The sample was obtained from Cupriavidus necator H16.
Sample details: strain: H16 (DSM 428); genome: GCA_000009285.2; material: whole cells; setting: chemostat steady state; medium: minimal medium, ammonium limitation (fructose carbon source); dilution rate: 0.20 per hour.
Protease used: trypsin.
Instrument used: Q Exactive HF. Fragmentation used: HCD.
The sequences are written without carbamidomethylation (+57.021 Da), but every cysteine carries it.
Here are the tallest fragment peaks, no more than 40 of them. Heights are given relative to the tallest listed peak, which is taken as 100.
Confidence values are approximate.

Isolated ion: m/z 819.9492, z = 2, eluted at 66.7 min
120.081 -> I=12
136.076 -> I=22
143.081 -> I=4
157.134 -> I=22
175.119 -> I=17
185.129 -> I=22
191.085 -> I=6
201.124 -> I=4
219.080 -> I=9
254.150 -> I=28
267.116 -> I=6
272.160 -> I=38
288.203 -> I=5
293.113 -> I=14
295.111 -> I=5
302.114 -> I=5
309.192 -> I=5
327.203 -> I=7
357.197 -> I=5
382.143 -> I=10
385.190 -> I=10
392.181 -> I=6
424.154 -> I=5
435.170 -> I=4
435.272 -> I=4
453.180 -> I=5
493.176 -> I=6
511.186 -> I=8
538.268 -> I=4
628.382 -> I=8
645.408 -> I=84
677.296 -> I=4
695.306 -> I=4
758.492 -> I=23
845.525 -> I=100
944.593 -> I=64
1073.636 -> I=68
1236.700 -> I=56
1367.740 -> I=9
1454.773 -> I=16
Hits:
1. ALSMYEVSIPLFIR [near certain, 99%]
Molecular formula: C77H123N17O20S
Theoretical neutral mass: 1637.8851 Da
Precursor mass error: -0.8 ppm
Matched intensity: 94%
Source protein: DUF1993 domain-containing protein (H16_A1926, Q0KAE4)
Residues: 2-15
Species: Cupriavidus necator
Explained peaks:
120.08 immonium F
136.08 immonium Y
157.13 a2
175.12 y1
185.13 b2
191.09 int(SM-CO)
201.12 int(LS)
219.08 int(SM)
254.15 b3-H2O
267.12 int(MY-CO)
272.16 b3
288.20 y2
293.11 int(YE)
295.11 int(MY)
382.14 int(SMY)
385.19 b4-H2O
392.18 int(YEV)
424.15 int(MYE)
435.27 y3
511.19 int(SMYE)
628.38 y5-NH3
645.41 y5
677.30 b6-H2O
695.31 b6
758.49 y6
845.53 y7
944.59 y8
1073.64 y9
1236.70 y10
1367.74 y11
1454.77 y12